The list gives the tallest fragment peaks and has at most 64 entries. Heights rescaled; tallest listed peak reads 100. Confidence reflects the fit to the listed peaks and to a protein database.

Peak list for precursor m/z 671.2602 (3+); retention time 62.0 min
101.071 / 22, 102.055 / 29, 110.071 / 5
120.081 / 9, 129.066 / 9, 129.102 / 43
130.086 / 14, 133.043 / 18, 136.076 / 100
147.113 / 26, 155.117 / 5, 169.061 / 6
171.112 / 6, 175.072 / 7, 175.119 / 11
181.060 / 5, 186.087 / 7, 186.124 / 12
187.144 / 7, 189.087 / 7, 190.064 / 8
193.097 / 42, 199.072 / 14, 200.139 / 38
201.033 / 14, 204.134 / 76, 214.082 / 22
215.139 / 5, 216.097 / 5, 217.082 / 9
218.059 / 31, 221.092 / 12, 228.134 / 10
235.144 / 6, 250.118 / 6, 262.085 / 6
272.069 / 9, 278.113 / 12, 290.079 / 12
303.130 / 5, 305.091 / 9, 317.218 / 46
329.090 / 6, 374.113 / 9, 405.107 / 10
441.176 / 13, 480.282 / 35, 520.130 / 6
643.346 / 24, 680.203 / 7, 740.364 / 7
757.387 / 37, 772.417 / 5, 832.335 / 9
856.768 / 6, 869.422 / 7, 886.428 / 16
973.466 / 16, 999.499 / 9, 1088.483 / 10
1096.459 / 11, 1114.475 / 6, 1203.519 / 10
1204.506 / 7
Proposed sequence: GC(cam)SSQC(cam)EDDSENYYLGK
Estimated probability: 99%
Not ruled out: none in contention
PTMs: carbamidomethylation on C2 and carbamidomethylation on C6
Monoisotopic mass: 2010.7571 Da
Precursor mass error: +0.8 ppm
Matched intensity: 72%
Cleavages seen: 13 of 16
Protein's organism: Mus musculus
Labelled peaks: 147.113: y1 +K; 204.134: y2 +G; 317.218: y3 +L; 480.282: y4 +Y; 643.346: y5 +Y; 757.387: y6 +N; 886.428: y7 +E; 973.466: y8 +S; 1088.483: y9 +D; 1203.519: y10 +D; 218.059: b2 +GC(cam); 305.091: b3 +S; 680.203: b6 +SQC(cam); 129.102: y1-H2O; 130.086: y1-NH3; 186.124: y2-H2O; 740.364: y6-NH3; 374.113: b4-H2O; 190.064: a2; 171.112: int. LG; 175.072: int. SS; 189.087: int. SE-CO; 199.072: int. SE-H2O; 216.097: int. SQ; 217.082: int. SE; 250.118: int. NY-CO; 262.085: int. C(cam)E-CO; 272.069: int. C(cam)E-H2O; 278.113: int. NY; 290.079: int. C(cam)E; 303.130: int. SSQ; 405.107: int. C(cam)ED; 441.176: int. NYY; 520.130: int. C(cam)EDD; 101.071: Imm-Q; 102.055: Imm-E; 133.043: Imm-C(cam); 136.076: Imm-Y

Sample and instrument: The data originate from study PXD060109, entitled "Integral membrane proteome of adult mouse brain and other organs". Sample: Mus musculus. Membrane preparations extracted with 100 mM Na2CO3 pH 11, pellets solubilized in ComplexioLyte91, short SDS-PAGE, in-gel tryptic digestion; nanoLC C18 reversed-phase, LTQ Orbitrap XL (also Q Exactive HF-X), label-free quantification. Experimental condition: genotype: wild type; material: bladder; extract: integral membrane fraction (carbonate-extracted); time: adult. Peptides were produced with trypsin as the protease.